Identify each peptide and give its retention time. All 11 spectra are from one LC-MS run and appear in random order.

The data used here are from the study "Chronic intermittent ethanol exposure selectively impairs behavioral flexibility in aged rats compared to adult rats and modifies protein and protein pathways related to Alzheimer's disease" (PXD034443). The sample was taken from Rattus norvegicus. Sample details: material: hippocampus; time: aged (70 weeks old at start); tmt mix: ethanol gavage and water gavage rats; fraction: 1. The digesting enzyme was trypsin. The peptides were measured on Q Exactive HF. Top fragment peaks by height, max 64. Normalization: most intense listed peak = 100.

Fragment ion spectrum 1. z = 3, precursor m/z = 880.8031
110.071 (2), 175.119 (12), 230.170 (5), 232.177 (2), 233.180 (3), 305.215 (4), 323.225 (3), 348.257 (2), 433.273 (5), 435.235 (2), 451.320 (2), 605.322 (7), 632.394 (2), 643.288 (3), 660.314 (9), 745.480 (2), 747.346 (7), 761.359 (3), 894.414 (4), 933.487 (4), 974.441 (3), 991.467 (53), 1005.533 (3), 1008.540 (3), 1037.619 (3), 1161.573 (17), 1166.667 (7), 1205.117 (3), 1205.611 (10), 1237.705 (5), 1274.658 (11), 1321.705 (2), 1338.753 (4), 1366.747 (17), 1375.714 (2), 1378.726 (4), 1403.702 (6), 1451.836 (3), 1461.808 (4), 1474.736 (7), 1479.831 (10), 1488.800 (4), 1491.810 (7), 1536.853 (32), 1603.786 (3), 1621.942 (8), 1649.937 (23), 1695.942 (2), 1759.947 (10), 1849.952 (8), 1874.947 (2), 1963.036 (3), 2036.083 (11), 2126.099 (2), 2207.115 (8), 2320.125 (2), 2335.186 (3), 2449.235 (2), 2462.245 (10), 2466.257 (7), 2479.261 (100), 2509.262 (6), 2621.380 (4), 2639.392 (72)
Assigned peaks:
m/z 991.467: y8+
m/z 1536.853: b9+
m/z 1649.937: b10+
m/z 1366.747: b7+
m/z 1161.573: y10+
m/z 175.119: y1+
m/z 2036.083: y15+
m/z 1274.658: y11+
m/z 1479.831: b8+
m/z 660.314: y5+
m/z 1621.942: a10+
m/z 605.322: b3+
m/z 747.346: y6+
m/z 1474.736: y13+
m/z 1166.667: b5+
m/z 1403.702: y12+
m/z 433.273: b1+
m/z 1237.705: b6+
m/z 894.414: y7+
m/z 1461.808: b8-H2O+
m/z 1338.753: a7+
m/z 305.215: tag ion
m/z 1603.786: y14+
m/z 974.441: y8-NH3+
m/z 643.288: y5-NH3+
m/z 1451.836: a8+
m/z 1037.619: b4+
Proposed peptide: [+304.2071]-QGDK[+304.2071]EAELGLPFSPLC[+57.0215]DR
Probability: 99%
RT: 76.0 min

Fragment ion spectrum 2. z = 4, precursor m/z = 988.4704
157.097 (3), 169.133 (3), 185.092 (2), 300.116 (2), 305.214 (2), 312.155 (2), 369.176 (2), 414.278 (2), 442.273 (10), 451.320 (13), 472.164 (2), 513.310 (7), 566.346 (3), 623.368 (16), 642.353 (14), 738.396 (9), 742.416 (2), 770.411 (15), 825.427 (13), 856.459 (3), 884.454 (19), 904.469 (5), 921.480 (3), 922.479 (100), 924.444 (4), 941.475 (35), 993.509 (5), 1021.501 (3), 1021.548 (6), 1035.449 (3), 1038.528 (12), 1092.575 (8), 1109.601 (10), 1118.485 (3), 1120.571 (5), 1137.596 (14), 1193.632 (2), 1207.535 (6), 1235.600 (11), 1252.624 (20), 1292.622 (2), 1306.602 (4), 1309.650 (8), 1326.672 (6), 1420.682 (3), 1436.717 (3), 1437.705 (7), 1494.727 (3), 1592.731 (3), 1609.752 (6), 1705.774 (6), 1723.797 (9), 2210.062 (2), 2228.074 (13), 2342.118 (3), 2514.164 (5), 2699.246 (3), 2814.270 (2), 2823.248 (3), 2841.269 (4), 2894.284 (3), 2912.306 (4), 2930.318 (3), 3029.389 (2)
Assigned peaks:
m/z 922.479: y6+
m/z 941.475: b6+
m/z 1252.624: b9+
m/z 884.454: b5+
m/z 623.368: y3+
m/z 770.411: b4+
m/z 1137.596: b8+
m/z 642.353: b3+
m/z 2228.074: y20+
m/z 451.320: y1+
m/z 825.427: y5+
m/z 1038.528: b7+
m/z 1235.600: b9-NH3+
m/z 1109.601: a8+
m/z 442.273: b1+
m/z 738.396: y4+
m/z 1723.797: b14+
m/z 1309.650: b10+
m/z 1092.575: y8+
m/z 513.310: b2+
m/z 1437.705: b11+
m/z 1705.774: b14-H2O+
m/z 1609.752: b13+
m/z 1021.548: y7+
m/z 2514.164: y23+
m/z 1120.571: b8-NH3+
m/z 904.469: y6-H2O+
m/z 2912.306: b27-H2O+
m/z 2841.269: b26-H2O+
m/z 924.444: b6-NH3+
m/z 1021.501: b7-NH3+
m/z 2342.118: y21+
m/z 1420.682: b11-NH3+
m/z 566.346: y2+
m/z 1592.731: b13-NH3+
m/z 1494.727: b12+
m/z 2930.318: b27+
m/z 1436.717: y12+
m/z 856.459: a5+
m/z 157.097: int(PS-CO)
m/z 2699.246: y25+
m/z 1292.622: b10-NH3+
m/z 1193.632: y9+
m/z 2814.270: y26+
m/z 185.092: int(PS)
m/z 3029.389: b28+
m/z 742.416: a4+
m/z 472.164: int(PSDGD)
m/z 369.176: int(GPVD)
m/z 2210.062: y20-H2O+
m/z 305.214: tag ion
m/z 414.278: a1+
m/z 312.155: int(PVD)
Proposed peptide: [+304.2071]-HAEQNGPVDGQGDNPGTQAAEHGADTAVPSDGDK[+304.2071]
Probability: 99%
RT: 35.4 min

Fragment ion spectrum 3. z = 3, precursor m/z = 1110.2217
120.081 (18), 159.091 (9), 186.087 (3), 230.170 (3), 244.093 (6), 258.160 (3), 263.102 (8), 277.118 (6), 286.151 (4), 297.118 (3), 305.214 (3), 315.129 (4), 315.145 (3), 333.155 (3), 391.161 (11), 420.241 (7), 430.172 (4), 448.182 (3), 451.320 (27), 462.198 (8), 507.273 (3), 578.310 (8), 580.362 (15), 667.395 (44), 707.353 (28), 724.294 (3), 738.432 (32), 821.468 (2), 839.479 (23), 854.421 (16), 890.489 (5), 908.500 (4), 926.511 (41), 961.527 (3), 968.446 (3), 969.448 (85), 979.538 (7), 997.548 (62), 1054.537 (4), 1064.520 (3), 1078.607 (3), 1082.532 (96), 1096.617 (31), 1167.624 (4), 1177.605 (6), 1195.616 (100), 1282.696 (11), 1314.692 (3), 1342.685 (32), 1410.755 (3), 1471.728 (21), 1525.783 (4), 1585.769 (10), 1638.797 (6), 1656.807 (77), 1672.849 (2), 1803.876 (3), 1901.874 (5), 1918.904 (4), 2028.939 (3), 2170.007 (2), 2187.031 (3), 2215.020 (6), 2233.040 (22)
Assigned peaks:
m/z 1195.616: b8+
m/z 1082.532: b7+
m/z 969.448: b6+
m/z 1656.807: b12+
m/z 997.548: y7+
m/z 667.395: y3+
m/z 926.511: y6+
m/z 1342.685: b9+
m/z 738.432: y4+
m/z 1096.617: y8+
m/z 707.353: b4+
m/z 451.320: y1+
m/z 839.479: y5+
m/z 2233.040: b16+
m/z 1471.728: b10+
m/z 120.081: imm. F
m/z 854.421: b5+
m/z 580.362: y2+
m/z 391.161: int(FEN)
m/z 1282.696: y9+
m/z 1585.769: b11+
m/z 159.091: imm. W
m/z 578.310: b3+
m/z 263.102: int(FD)
m/z 462.198: int(FENA)
m/z 420.241: b1+
m/z 979.538: y7-H2O+
m/z 1638.797: b12-H2O+
m/z 277.118: int(EF)
m/z 244.093: int(EN)
m/z 1177.605: b8-H2O+
m/z 2215.020: b16-H2O+
m/z 1901.874: b14-NH3+
m/z 1167.624: a8+
m/z 908.500: y6-H2O+
m/z 1525.783: y11+
m/z 1918.904: b14+
m/z 1054.537: a7+
m/z 430.172: int(DQW)
m/z 315.129: int(ENA)
m/z 305.214: tag ion
m/z 1064.520: b7-H2O+
m/z 1314.692: a9+
m/z 2028.939: b15-H2O+
m/z 507.273: b2+
m/z 1803.876: b13+
m/z 1078.607: y8-H2O+
m/z 297.118: int(ENA-H2O)
m/z 186.087: int(NA)
m/z 448.182: int(NAFD)
m/z 315.145: int(QW)
m/z 1410.755: y10+
m/z 333.155: int(NAF)
m/z 821.468: y5-H2O+
m/z 1672.849: y12+
Proposed peptide: [+304.2071]-DSAEFDLLFENAFDQWVASTASEK[+304.2071]
Probability: 99%
RT: 106.6 min

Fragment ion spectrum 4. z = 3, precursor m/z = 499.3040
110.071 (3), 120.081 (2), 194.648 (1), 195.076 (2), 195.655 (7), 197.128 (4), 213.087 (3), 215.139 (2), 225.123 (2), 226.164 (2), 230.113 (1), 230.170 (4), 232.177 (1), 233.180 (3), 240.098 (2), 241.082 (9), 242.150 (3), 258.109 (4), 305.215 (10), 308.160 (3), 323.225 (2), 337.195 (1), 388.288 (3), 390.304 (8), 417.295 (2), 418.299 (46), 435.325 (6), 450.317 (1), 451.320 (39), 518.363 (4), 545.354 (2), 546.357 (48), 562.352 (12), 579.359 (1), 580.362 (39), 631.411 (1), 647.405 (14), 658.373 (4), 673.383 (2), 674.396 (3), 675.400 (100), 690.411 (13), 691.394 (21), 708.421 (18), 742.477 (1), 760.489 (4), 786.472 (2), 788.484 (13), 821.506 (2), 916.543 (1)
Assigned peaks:
m/z 675.400: b3+
m/z 546.357: b2+
m/z 418.299: b1+
m/z 451.320: y1+
m/z 580.362: y2+
m/z 691.394: y3-NH3+
m/z 708.421: y3+
m/z 647.405: a3+
m/z 788.484: b4+
m/z 690.411: y3-H2O+
m/z 562.352: y2-H2O+
m/z 305.215: tag ion
m/z 390.304: a1+
m/z 258.109: int(QE)
m/z 658.373: b3-NH3+
m/z 518.363: a2+
m/z 760.489: a4+
m/z 242.150: int(LQ)
m/z 240.098: int(QE-H2O)
m/z 821.506: y4+
m/z 226.164: y1++
m/z 230.113: int(QE-CO)
m/z 916.543: b5+
Proposed peptide: [+304.2071]-IQELQEK[+304.2071]
Probability: 95%
RT: 52.5 min

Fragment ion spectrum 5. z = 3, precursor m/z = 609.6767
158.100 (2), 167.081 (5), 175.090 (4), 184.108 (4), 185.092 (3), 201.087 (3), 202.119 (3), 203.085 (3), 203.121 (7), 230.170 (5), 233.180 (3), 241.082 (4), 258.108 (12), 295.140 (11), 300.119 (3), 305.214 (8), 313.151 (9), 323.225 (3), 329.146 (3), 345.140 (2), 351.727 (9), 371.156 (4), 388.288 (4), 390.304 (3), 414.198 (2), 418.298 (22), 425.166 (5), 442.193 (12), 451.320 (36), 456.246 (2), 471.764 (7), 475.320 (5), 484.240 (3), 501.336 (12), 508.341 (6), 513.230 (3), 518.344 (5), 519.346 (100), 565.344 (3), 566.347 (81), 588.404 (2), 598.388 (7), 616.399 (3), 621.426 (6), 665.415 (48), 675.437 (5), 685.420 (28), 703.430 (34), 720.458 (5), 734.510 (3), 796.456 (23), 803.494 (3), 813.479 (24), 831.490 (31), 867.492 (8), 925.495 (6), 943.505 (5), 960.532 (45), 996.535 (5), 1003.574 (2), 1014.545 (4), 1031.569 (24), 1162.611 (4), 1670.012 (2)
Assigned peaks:
m/z 519.346: b2+
m/z 566.347: y2+
m/z 665.415: y3+
m/z 960.532: b6+
m/z 451.320: y1+
m/z 703.430: b4+
m/z 831.490: b5+
m/z 685.420: b4-H2O+
m/z 1031.569: b7+
m/z 813.479: b5-H2O+
m/z 796.456: y4+
m/z 418.298: b1+
m/z 258.108: int(QE)
m/z 501.336: b2-H2O+
m/z 442.193: int(PSQE)
m/z 295.140: int(PSQ-H2O)
m/z 313.151: int(PSQ)
m/z 867.492: y5+
m/z 305.214: tag ion
m/z 598.388: b3-H2O+
m/z 943.505: b6-NH3+
m/z 167.081: int(PS-H2O)
m/z 675.437: a4+
m/z 996.535: y6+
m/z 175.090: int(AM-CO)
m/z 1162.611: b8+
m/z 1014.545: b7-NH3+
m/z 390.304: a1+
m/z 616.399: b3+
m/z 803.494: a5+
m/z 185.092: int(PS)
m/z 201.087: int(EA)
m/z 329.146: int(QEA)
m/z 513.230: int(PSQEA)
m/z 203.085: int(AM)
m/z 1003.574: a7+
m/z 414.198: int(TPSQ)
m/z 588.404: a3+
m/z 345.140: int(SQE)
Proposed peptide: [+304.2071]-LTPSQEAMVDK[+304.2071]
Probability: 99%
RT: 57.8 min

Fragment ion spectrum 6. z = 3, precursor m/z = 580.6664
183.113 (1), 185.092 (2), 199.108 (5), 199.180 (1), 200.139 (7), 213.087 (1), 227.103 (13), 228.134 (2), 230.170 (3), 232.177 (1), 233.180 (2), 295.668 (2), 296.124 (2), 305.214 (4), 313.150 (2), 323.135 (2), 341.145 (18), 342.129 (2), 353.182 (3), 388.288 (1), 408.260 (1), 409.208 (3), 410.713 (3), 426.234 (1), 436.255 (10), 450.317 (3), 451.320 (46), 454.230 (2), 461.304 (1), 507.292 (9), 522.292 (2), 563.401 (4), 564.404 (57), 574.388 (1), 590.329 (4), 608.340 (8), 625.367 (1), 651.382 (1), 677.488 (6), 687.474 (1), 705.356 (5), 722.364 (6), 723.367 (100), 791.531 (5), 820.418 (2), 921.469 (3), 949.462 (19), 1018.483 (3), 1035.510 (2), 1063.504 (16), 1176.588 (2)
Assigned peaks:
m/z 723.367: b4+
m/z 564.404: y2+
m/z 451.320: y1+
m/z 949.462: b6+
m/z 341.145: int(PEN)
m/z 1063.504: b7+
m/z 227.103: int(PE)
m/z 436.255: b1+
m/z 507.292: b2+
m/z 608.340: b3+
m/z 200.139: int(NI-CO)
m/z 677.488: y3+
m/z 199.108: int(PE-CO)
m/z 791.531: y4+
m/z 705.356: b4-H2O+
m/z 305.214: tag ion
m/z 590.329: b3-H2O+
m/z 921.469: a6+
m/z 1176.588: b8+
m/z 1035.510: a7+
m/z 454.230: int(PENI)
m/z 228.134: int(NI)
m/z 323.135: int(PEN-H2O)
m/z 820.418: b5+
m/z 342.129: int(DPE)
m/z 185.092: int(DP-CO)
m/z 408.260: a1+
m/z 213.087: int(DP)
Proposed peptide: [+304.2071]-MATDPENIIK[+304.2071]
Probability: 99%
RT: 65.9 min

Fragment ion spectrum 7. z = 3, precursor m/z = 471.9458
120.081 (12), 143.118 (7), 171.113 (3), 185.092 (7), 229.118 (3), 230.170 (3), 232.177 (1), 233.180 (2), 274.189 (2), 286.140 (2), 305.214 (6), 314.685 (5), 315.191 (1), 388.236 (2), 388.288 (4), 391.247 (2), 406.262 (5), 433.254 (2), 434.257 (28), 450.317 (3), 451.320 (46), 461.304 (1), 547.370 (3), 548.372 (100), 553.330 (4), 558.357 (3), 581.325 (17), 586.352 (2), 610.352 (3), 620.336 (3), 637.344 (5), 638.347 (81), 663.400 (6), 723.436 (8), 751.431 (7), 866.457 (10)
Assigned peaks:
m/z 548.372: y2+
m/z 638.347: b3+
m/z 451.320: y1+
m/z 434.257: b1+
m/z 581.325: b2+
m/z 120.081: imm. F
m/z 866.457: b5+
m/z 723.436: a4+
m/z 751.431: b4+
m/z 143.118: int(GI-CO)
m/z 663.400: y3+
m/z 305.214: tag ion
m/z 406.262: a1+
m/z 553.330: a2+
m/z 229.118: int(ID)
m/z 620.336: b3-H2O+
m/z 610.352: a3+
m/z 171.113: int(GI)
m/z 286.140: int(GID)
Proposed peptide: [+304.2071]-EFGIDPK[+304.2071]
Probability: 99%
RT: 59.6 min

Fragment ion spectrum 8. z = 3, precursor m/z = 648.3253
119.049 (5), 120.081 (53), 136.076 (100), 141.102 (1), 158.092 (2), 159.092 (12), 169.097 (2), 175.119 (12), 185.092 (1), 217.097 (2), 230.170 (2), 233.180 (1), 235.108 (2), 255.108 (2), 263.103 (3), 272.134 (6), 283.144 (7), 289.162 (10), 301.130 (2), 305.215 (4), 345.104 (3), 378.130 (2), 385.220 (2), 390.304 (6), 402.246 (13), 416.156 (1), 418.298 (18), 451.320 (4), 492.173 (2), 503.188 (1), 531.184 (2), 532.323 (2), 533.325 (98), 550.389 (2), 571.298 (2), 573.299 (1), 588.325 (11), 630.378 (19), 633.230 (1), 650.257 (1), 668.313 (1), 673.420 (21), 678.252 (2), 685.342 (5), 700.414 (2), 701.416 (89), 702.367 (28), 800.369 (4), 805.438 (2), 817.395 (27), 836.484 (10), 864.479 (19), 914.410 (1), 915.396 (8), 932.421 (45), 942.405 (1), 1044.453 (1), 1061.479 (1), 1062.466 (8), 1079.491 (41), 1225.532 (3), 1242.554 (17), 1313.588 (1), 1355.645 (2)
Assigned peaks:
m/z 136.076: imm. Y
m/z 533.325: b2+
m/z 701.416: b4+
m/z 120.081: imm. F
m/z 932.421: y7+
m/z 1079.491: y8+
m/z 702.367: y5+
m/z 817.395: y6+
m/z 673.420: a4+
m/z 630.378: b3+
m/z 864.479: b5+
m/z 418.298: b1+
m/z 1242.554: y9+
m/z 402.246: y3+
m/z 175.119: y1+
m/z 159.092: imm. W
m/z 588.325: y4+
m/z 289.162: y2+
m/z 836.484: a5+
m/z 915.396: y7-NH3+
m/z 1062.466: y8-NH3+
m/z 272.134: y2-NH3+
m/z 390.304: a1+
m/z 685.342: y5-NH3+
m/z 305.215: tag ion
m/z 800.369: y6-NH3+
m/z 345.104: int(DDN)
m/z 1225.532: y9-NH3+
m/z 263.103: int(FD)
m/z 385.220: y3-NH3+
m/z 235.108: int(AY)
m/z 378.130: int(FDD)
m/z 1355.645: b9+
m/z 531.184: int(DDNW)
m/z 571.298: y4-NH3+
m/z 169.097: int(PA)
m/z 158.092: y1-NH3+
m/z 492.173: int(FDDN)
m/z 301.130: int(NW)
m/z 1061.479: y8-H2O+
m/z 914.410: y7-H2O+
m/z 141.102: int(PA-CO)
m/z 1313.588: y10+
m/z 416.156: int(DNW)
Proposed peptide: [+304.2071]-IDPAYFDDNWLNR
Probability: 99%
RT: 88.8 min

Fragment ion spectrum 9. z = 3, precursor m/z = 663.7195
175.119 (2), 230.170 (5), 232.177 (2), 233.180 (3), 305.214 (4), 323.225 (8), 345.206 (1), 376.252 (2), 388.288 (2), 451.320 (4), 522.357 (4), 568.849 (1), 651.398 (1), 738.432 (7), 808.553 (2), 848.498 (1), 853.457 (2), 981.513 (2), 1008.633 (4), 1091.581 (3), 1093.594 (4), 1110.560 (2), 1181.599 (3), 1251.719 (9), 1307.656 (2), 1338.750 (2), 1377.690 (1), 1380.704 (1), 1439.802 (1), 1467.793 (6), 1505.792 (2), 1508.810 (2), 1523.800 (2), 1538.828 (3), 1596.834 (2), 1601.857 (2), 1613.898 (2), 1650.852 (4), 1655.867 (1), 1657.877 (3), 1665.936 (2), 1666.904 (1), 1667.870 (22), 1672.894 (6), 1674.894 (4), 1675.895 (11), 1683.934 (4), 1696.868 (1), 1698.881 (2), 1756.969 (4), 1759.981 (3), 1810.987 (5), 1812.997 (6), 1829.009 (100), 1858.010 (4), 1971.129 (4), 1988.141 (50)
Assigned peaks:
m/z 1251.719: b6+
m/z 738.432: y4+
m/z 1467.793: b8+
m/z 451.320: y1+
m/z 522.357: y2+
m/z 305.214: tag ion
m/z 1008.633: b4+
m/z 1538.828: b9+
m/z 1181.599: y8+
m/z 981.513: y6+
m/z 853.457: y5+
m/z 1613.898: y9+
m/z 1110.560: y7+
m/z 376.252: b1+
m/z 808.553: b2+
m/z 1338.750: b7+
m/z 1439.802: a8+
m/z 651.398: y3+
m/z 568.849: b5++
Proposed peptide: [+304.2071]-AK[+304.2071]AEQDSEAK[+304.2071]
Probability: 99%
RT: 28.5 min

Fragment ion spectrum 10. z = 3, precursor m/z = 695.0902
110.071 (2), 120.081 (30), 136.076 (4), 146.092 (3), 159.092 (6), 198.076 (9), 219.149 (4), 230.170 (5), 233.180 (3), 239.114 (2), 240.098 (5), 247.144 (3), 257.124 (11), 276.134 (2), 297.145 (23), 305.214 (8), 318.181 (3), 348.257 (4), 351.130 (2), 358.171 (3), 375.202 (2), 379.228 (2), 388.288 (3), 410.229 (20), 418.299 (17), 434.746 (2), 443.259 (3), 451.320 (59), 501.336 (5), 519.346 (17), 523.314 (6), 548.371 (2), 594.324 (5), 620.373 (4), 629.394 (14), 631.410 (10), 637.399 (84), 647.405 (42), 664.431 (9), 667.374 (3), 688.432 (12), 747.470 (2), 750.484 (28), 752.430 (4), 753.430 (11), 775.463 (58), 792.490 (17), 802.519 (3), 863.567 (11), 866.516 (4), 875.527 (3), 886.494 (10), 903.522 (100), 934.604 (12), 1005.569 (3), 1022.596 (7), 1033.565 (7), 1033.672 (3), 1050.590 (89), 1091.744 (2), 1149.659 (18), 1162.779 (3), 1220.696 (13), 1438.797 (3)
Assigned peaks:
m/z 903.522: b5+
m/z 1050.590: b6+
m/z 637.399: y2+
m/z 451.320: y1+
m/z 775.463: b4+
m/z 647.405: b3+
m/z 120.081: imm. F
m/z 750.484: y3+
m/z 1149.659: b7+
m/z 519.346: b2+
m/z 418.299: b1+
m/z 629.394: b3-H2O+
m/z 1220.696: b8+
m/z 934.604: y5+
m/z 257.124: int(QQ)
m/z 863.567: y4+
m/z 886.494: b5-NH3+
m/z 305.214: tag ion
m/z 1033.565: b6-NH3+
m/z 1022.596: a6+
m/z 159.092: imm. W
m/z 501.336: b2-H2O+
m/z 620.373: y2-NH3+
m/z 219.149: int(FV-CO)
m/z 318.181: int(FVA)
m/z 247.144: int(FV)
m/z 1033.672: y6+
m/z 875.527: a5+
m/z 358.171: int(TQQ)
m/z 747.470: a4+
m/z 276.134: int(QF)
m/z 375.202: int(QFV)
Proposed peptide: [+304.2071]-LTQQQFVALLWK[+304.2071]
Probability: 99%
RT: 97.3 min

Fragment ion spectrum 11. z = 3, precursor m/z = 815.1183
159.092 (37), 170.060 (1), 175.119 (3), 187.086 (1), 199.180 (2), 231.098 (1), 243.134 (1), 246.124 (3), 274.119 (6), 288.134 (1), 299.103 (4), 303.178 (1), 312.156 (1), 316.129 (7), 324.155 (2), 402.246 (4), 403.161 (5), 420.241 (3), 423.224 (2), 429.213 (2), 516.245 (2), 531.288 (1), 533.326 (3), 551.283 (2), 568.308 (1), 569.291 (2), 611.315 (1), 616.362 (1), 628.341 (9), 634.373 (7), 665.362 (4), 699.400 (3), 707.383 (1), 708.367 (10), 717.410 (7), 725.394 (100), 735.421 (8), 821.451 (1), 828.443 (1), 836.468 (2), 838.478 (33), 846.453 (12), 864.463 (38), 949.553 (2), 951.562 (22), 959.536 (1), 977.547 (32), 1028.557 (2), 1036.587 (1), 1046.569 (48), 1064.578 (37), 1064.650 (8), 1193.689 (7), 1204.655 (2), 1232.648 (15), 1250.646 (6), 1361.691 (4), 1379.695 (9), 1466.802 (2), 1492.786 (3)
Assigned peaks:
m/z 725.394: y6+
m/z 1046.569: b7-H2O+
m/z 864.463: b5+
m/z 159.092: imm. W
m/z 1064.578: b7+
m/z 838.478: y7+
m/z 977.547: b6+
m/z 951.562: y8+
m/z 1232.648: b8-H2O+
m/z 846.453: b5-H2O+
m/z 708.367: y6-NH3+
m/z 1379.695: b9+
m/z 628.341: y5+
m/z 1064.650: y9+
m/z 735.421: b4+
m/z 1193.689: y10+
m/z 634.373: b3+
m/z 316.129: int(WE)
m/z 717.410: b4-H2O+
m/z 274.119: int(SW)
m/z 403.161: int(SWE)
m/z 402.246: y3+
m/z 1361.691: b9-H2O+
m/z 175.119: y1+
m/z 1492.786: b10+
m/z 420.241: b1+
m/z 533.326: b2+
m/z 246.124: int(SW-CO)
m/z 836.468: a5+
m/z 551.283: int(PPEVQ)
m/z 324.155: int(PPE)
m/z 423.224: int(PPEV)
m/z 1466.802: y12+
m/z 429.213: int(WEL)
m/z 516.245: int(ELSW)
m/z 949.553: a6+
m/z 243.134: int(EL)
m/z 1036.587: a7+
m/z 821.451: y7-NH3+
m/z 611.315: y5-NH3+
m/z 959.536: b6-H2O+
m/z 707.383: y6-H2O+
m/z 288.134: int(WE-CO)
m/z 616.362: b3-H2O+
m/z 531.288: y4+
m/z 303.178: y2+
m/z 231.098: int(TE)
Proposed peptide: [+304.2071]-DLTTELSWELIIPPEVQR
Probability: 99%
RT: 102.4 min